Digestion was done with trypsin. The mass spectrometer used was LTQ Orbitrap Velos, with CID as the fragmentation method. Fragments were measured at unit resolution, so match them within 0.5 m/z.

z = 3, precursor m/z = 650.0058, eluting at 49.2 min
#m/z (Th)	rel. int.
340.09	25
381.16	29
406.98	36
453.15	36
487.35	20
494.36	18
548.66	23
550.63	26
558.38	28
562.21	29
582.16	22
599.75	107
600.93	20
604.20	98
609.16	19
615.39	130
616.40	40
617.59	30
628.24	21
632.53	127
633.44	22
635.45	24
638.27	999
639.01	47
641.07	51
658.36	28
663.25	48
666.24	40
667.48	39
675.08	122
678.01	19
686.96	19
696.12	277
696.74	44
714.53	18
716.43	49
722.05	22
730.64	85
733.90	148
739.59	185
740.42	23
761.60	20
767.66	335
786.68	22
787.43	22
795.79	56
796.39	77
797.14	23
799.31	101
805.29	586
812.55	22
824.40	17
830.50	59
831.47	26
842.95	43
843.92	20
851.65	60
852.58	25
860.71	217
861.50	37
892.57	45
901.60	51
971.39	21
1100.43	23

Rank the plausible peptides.
1. EVELENKFENTGAQLVK 0.99

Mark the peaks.
696.12 → b12++
860.71 → y15++
739.59 → y13++
615.39 → y6+
675.08 → y12++
830.50 → y8+
716.43 → y7+
616.40 → y6+ isotope
558.38 → y5+
831.47 → y8+ isotope
487.35 → y4+